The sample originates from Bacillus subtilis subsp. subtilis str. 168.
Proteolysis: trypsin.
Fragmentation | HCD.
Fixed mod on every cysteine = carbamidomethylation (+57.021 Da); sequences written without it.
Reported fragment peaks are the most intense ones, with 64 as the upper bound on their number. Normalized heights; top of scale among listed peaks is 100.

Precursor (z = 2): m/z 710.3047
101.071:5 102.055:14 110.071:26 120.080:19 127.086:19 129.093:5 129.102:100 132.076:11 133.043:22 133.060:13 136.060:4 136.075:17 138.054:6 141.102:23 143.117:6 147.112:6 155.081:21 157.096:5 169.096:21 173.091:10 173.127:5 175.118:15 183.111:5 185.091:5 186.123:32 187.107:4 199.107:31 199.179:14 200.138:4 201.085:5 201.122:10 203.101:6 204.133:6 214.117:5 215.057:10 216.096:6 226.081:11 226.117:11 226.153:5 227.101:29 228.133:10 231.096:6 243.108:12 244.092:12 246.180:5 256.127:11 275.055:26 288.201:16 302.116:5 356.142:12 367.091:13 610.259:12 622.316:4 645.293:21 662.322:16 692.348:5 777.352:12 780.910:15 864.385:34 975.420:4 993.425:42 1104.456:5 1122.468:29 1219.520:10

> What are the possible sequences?
EAPEESDNMEIR (0.99)

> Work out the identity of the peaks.
mz,ion
175.12,y_1
288.20,y_2
662.32,y_5
777.35,y_6
864.39,y_7
993.43,y_8
1122.47,y_9
1219.52,y_10
610.26,y_10++
201.09,b_2
645.29,y_5-NH3
975.42,y_8-H2O
1104.46,y_9-H2O
102.06,a_1
173.09,a_2
356.14,PEE internal

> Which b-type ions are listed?
b2.

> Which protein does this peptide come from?
Cell shape-determining protein MreB (mreB, Q01465), residues 219 to 230.

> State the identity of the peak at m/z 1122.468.
Identity of m/z 1122.468: y_9 - the last 9 residues (EESDNMEIR), charge 1+.